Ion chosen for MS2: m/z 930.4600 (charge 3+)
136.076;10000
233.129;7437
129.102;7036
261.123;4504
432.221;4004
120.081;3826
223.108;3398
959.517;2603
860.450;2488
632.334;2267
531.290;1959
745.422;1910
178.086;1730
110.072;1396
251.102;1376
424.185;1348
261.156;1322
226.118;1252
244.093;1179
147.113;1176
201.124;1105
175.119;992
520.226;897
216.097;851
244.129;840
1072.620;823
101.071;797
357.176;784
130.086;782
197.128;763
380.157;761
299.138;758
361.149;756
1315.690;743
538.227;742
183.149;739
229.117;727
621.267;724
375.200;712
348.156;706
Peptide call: YSPYYNTIDDLKDQIVDLTVGNNK selected as M+1 (medium); or YSPYYN[Deamidated]TIDDLKDQIVDLTVGNNK (very low)
Protein: Keratin, type I cytoskeletal 9 (KRT9, P35527)
Protein positions: 201-224
Protein's organism: Homo sapiens
Ion assignments for the leading candidate:
136.076;10000 (Y immonium)
233.129;7437 (PY-CO internal)
129.102;7036 (y1-H2O)
261.123;4504 (PY internal)
432.221;4004 (y4)
120.081;3826 (n/a)
223.108;3398 (a2)
959.517;2603 (y9)
860.450;2488 (y8)
632.334;2267 (y6)
531.290;1959 (y5)
745.422;1910 (y7)
178.086;1730 (n/a)
110.072;1396 (n/a)
251.102;1376 (b2)
424.185;1348 (PYY internal)
261.156;1322 (y2)
226.118;1252 (n/a)
244.093;1179 (DQ internal)
147.113;1176 (y1)
201.124;1105 (TV internal)
175.119;992 (n/a)
520.226;897 (n/a)
216.097;851 (NT internal)
244.129;840 (y2-NH3)
1072.620;823 (n/a)
101.071;797 (Q immonium)
357.176;784 (DQI internal)
130.086;782 (y1-NH3)
197.128;763 (n/a)
380.157;761 (n/a)
299.138;758 (n/a)
361.149;756 (n/a)
1315.690;743 (y12)
538.227;742 (PYYN internal)
183.149;739 (n/a)
229.117;727 (ID internal)
621.267;724 (n/a)
375.200;712 (y3)
348.156;706 (b3)

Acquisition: The sample was taken from Homo sapiens. Experimental condition: material: peripheral blood mononuclear cells; treatment: inflammatory stimulation plus dexamethasone; extract: cytoplasmic proteins. Ion dissociation was performed by HCD.